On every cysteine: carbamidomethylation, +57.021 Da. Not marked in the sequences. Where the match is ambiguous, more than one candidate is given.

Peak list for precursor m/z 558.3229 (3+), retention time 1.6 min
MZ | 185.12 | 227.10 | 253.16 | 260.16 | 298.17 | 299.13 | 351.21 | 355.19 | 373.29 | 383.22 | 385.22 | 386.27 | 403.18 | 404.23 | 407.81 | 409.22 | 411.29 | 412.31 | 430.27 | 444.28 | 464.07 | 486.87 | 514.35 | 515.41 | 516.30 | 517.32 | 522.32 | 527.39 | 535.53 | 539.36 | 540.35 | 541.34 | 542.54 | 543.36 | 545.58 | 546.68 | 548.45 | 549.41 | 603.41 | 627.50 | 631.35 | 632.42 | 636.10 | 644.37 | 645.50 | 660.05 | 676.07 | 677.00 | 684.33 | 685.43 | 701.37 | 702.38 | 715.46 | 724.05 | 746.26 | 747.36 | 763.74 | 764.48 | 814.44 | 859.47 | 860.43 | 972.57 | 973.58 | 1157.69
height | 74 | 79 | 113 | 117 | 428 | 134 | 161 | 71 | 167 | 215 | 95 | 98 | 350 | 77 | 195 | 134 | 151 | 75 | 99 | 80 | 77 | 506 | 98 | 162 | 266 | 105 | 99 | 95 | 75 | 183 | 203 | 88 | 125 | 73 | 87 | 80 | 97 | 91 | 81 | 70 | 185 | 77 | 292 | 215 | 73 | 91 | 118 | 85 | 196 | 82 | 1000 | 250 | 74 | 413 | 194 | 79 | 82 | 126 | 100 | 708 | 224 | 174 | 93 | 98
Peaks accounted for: y3 (403.18), y4 (516.30), y5 (644.37), y6 (701.37), y6++ (351.21), y7 (814.44), y7++ (407.81), y8++ (464.07), y11++ (660.05), y12++ (724.05), b2 (227.10), b3 (355.19), b5 (631.35), b6 (746.26), b7 (859.47), b7++ (430.27), b8 (972.57), b8++ (486.87), b9++ (515.41), b10 (1157.69), b11++ (636.10), y3-H2O (385.22), y6-NH3 (684.33), y10++ or a5 (603.41), y3 isotope (404.23), y4 isotope (517.32), b5 isotope (632.42), y5 isotope (645.50), y6-NH3 isotope (685.43), y6 isotope (702.38), b6 isotope (747.36), b7 isotope (860.43), b8 isotope (973.58)
Proposed peptide: LIQLYDLLGQIQQK
Confidence: very strong, 99%
Could also be: nothing close
Precursor error: -5.4 ppm; Backbone bonds with an ion: 9 of 13; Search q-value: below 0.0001; Residues whose order the peaks leave open: L4-Y5, Q12-K14

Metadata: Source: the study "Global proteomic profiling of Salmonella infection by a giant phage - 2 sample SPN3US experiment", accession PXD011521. Digested with trypsin. The instrument in this experiment was LTQ Orbitrap Velos. Fragments were measured at unit resolution, so match them within 0.5 m/z.